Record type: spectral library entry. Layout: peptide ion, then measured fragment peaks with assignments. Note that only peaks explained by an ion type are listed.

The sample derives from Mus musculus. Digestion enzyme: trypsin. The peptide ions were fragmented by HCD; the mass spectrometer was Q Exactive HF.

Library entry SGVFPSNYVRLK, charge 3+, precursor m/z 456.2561
x=117.067 y=14 a2
x=120.081 y=87 immonium F
x=129.102 y=52 y1-H2O
x=130.086 y=27 y1-NH3
x=136.076 y=29 immonium Y
x=145.061 y=21 b2
x=147.113 y=45 y1
x=244.132 y=25 b3
x=480.275 y=12 y8-NH3++
x=488.783 y=100 y8++
x=515.369 y=13 y4
x=562.317 y=42 y9++
x=678.433 y=15 y5
x=792.477 y=20 y6
x=879.507 y=51 y7
x=976.559 y=30 y8
Reliability: 99%

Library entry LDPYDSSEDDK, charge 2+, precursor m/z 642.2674
x=129.102 y=7 y1-H2O
x=130.087 y=4 y1-NH3
x=136.076 y=8 immonium Y
x=147.113 y=11 y1
x=185.092 y=4 internal DP-CO
x=201.123 y=18 a2
x=213.087 y=2 internal DP
x=229.118 y=17 b2
x=233.128 y=33 internal PY-CO
x=261.124 y=15 internal PY
x=262.140 y=22 y2
x=376.150 y=14 internal DPY
x=377.165 y=6 y3
x=506.210 y=3 y4
x=519.205 y=4 y9-H2O++
x=528.213 y=100 y9++
x=585.724 y=3 y10++
x=593.241 y=7 y5
x=662.257 y=1 y6-H2O
x=679.258 y=2 internal PYDSSE
x=680.274 y=21 y6
x=777.289 y=3 y7-H2O
x=778.275 y=1 y7-NH3
x=795.300 y=59 y7
x=958.365 y=50 y8
x=1037.403 y=4 y9-H2O
x=1055.423 y=53 y9
x=1170.440 y=2 y10
Reliability: 99%

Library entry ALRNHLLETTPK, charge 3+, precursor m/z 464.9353
x=101.108 y=10 immonium K
x=102.055 y=19 immonium E
x=110.071 y=46 immonium H
x=129.102 y=93 y1-H2O
x=130.086 y=56 y1-NH3
x=147.113 y=100 y1
x=226.155 y=21 y2-H2O
x=244.165 y=68 y2
x=296.669 y=48 b5++
x=353.212 y=47 b6++
x=409.755 y=22 b7++
x=474.276 y=26 b8++
x=515.794 y=19 b9-H2O++
x=557.296 y=16 y5-H2O
x=564.339 y=12 a5
x=575.301 y=43 y5
x=592.331 y=88 b5
x=688.389 y=40 y6
x=705.421 y=15 b6
x=801.469 y=12 y7
Reliability: 90%

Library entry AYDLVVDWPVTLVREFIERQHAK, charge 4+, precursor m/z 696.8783
x=120.081 y=4 immonium F
x=129.102 y=3 y1-H2O
x=136.076 y=43 immonium Y
x=147.113 y=4 y1
x=159.092 y=40 immonium W
x=171.149 y=14 internal VV-CO
x=185.165 y=8 internal LV-CO
x=187.108 y=3 internal VD-CO
x=199.144 y=7 internal VV
x=201.123 y=16 y2-NH3
x=207.113 y=56 a2
x=213.160 y=7 internal LV
x=215.102 y=4 internal VD
x=229.118 y=25 internal DL
x=235.108 y=22 b2
x=274.119 y=8 internal DW-CO
x=279.097 y=10 internal YD
x=302.114 y=5 internal DW
x=314.171 y=9 internal VVD
x=328.187 y=15 internal DLV
x=350.135 y=59 b3
x=392.182 y=4 internal YDL
x=401.182 y=3 internal VDW
x=427.256 y=3 internal DLVV
x=435.224 y=7 a4
x=463.217 y=11 b4
x=534.294 y=3 a5
x=562.288 y=5 b5
x=608.349 y=25 y15+++
x=670.375 y=15 y16+++
x=708.718 y=5 y17+++
x=741.742 y=9 y18+++
x=763.435 y=3 y12++
x=774.764 y=4 y19+++
x=813.958 y=10 y13++
x=863.493 y=11 y14++
x=903.014 y=4 y15-H2O++
x=903.509 y=8 y15-NH3++
x=912.020 y=100 y15++
x=996.542 y=3 y16-NH3++
x=1005.060 y=30 y16++
x=1053.568 y=2 y17-H2O++
x=1054.070 y=4 y17-NH3++
x=1062.573 y=38 y17++
x=1112.111 y=22 y18++
x=1161.644 y=4 y19++
Reliability: 99%